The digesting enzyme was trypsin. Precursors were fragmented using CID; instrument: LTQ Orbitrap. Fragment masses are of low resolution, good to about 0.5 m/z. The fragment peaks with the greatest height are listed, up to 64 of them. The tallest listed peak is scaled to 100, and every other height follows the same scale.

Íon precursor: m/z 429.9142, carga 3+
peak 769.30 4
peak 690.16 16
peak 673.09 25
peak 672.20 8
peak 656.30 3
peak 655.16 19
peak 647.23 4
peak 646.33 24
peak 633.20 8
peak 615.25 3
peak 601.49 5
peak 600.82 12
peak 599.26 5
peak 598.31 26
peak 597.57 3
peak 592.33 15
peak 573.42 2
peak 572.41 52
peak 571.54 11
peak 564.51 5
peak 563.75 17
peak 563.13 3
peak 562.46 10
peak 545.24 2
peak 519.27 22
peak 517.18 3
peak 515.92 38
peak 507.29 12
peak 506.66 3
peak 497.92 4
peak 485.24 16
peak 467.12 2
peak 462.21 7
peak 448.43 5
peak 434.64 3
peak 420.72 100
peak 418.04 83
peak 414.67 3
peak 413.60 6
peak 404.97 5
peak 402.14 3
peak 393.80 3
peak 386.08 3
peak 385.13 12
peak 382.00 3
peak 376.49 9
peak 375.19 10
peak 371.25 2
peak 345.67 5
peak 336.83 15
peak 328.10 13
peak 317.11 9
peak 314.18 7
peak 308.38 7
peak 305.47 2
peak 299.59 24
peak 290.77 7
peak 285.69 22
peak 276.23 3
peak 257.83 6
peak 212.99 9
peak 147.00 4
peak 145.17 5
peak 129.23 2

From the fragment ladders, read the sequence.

The uncharged mass of the precursor at m/z 429.9142 (3+) is 1286.721 Da.

y series | from C-terminus | start H2O + H+ (19.018):
y1 147.00: +127.98 = K/Q
y2 276.23: +129.23 = E
y3 375.19: +98.96 = V
y4 462.21: +87.02 = S
y5 519.27: +57.06 = G
y6 633.20: +113.93 = N
y7 690.16: +56.96 = G
Final y -> MH+: 597.57 = a gap (residues unknown)

With a proton (1.007) as the starting point, the b ladder from the N-terminus reads:
b ion 485.24: +484.23 = a gap (residues unknown)
b ion 598.31: +113.07 = L/I
b ion 769.30: +170.99 = maybe G + N; order not shown

That gives <484.23>LGNGSVE(K/Q); these steps do not settle the rest. L = Leu or Ile.

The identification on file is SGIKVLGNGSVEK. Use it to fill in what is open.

SGIKV accounts for the 484.23 gap (calc. 484.301).
Calculated mass 1286.719 Da; observed 1286.721 Da.

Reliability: 0.99
Ions assigned:
147.00 → y_1
276.23 → y_2
299.59 → b_6++
317.11 → y_6++
328.10 → b_7++
336.83 → y_7-H2O++
345.67 → y_7++
375.19 → y_3
385.13 → b_8++
402.14 → y_8++
462.21 → y_4
485.24 → b_5
515.92 → y_10++
519.27 → y_5
562.46 → b_12-H2O++
571.54 → b_12++
572.41 → y_11++
598.31 → b_6
599.26 → b_6 isotope
600.82 → y_12++
615.25 → y_6-H2O
633.20 → y_6
690.16 → y_7
769.30 → b_8